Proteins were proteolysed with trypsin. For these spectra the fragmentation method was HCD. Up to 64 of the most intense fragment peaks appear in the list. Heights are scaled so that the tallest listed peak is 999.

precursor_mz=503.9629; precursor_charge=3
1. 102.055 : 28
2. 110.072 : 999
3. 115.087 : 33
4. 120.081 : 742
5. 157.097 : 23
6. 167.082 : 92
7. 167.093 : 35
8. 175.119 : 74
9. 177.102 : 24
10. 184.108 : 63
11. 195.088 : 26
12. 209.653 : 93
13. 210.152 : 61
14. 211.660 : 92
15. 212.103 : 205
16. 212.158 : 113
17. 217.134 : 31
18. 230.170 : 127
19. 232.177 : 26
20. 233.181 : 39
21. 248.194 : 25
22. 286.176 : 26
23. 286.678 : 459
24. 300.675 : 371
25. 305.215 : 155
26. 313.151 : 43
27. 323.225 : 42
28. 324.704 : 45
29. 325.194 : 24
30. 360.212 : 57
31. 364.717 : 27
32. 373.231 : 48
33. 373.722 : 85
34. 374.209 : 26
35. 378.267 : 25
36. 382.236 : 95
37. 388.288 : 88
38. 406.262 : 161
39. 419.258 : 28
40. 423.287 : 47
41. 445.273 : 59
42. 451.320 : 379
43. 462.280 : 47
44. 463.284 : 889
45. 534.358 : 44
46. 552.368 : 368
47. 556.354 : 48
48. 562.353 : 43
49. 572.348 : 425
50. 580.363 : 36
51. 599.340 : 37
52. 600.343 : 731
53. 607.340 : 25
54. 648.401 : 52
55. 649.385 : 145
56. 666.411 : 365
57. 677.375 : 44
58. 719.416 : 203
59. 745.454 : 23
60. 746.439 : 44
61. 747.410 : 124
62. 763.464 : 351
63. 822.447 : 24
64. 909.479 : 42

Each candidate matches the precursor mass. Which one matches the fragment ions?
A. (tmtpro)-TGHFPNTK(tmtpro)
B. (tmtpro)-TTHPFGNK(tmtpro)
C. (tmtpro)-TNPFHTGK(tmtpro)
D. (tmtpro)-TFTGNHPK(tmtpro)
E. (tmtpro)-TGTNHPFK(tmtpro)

Candidate A: (tmtpro)-TGHFPNTK(tmtpro). In terms of matched b and y ions, the counts are 11 for A, 2 for B, 4 for C, 2 for D and 3 for E.

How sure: 99%
Peak annotations:
110.072  immonium H
120.081  immonium F
167.093  internal GH-CO
184.108  internal PN-CO
195.088  internal GH
212.103  internal PN
300.675  b3²⁺
305.215  cleaved tag
313.151  internal PNT
324.704  y3-H2O²⁺
325.194  y3-NH3²⁺
373.231  y4-H2O²⁺
373.722  y4-NH3²⁺
374.209  b4²⁺
378.267  a1
382.236  y4²⁺
406.262  b1
445.273  b2-H2O
451.320  y1
463.284  b2
534.358  y2-H2O
552.368  y2
572.348  a3
600.343  b3
648.401  y3-H2O
649.385  y3-NH3
666.411  y3
719.416  a4
745.454  y4-H2O
746.439  y4-NH3
747.410  b4
763.464  y4